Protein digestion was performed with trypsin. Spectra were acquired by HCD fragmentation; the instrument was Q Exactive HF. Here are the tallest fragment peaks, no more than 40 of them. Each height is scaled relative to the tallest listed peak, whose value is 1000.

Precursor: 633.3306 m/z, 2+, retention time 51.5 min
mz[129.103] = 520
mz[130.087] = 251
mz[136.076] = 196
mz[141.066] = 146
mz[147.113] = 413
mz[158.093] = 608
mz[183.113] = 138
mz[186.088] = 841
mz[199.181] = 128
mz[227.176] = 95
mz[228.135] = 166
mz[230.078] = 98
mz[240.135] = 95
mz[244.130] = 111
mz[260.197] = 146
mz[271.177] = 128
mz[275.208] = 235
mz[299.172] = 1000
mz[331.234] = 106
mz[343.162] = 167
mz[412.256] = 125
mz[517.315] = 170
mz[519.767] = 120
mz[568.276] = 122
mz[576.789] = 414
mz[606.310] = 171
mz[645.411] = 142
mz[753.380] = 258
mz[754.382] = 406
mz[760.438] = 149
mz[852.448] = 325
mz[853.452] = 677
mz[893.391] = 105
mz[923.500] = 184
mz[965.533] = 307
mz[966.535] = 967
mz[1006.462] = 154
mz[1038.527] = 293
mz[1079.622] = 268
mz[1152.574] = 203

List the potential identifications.
INDYDKWAIK, probability 99%

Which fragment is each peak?
ion	m/z
y1-H2O	129.103
y9(2+)	576.789
y1	147.113
y8	1038.527
y1-NH3	130.087
y9	1152.574
immonium Y	136.076
y7	923.500
y4	517.315
b3	343.162
b2	228.135
b8	1006.462
y6	760.438
y2	260.197
y5	645.411
y9-NH3(2+)	568.276
y8(2+)	519.767
y3	331.234
Apparently also in the isolation window: NAIIVFSEDKK/2 at m/z 632.35, with b2 186.088, y2 275.208, b3 299.172, b4 412.256, y5 606.310, y6 753.380, y7 852.448, y8 965.533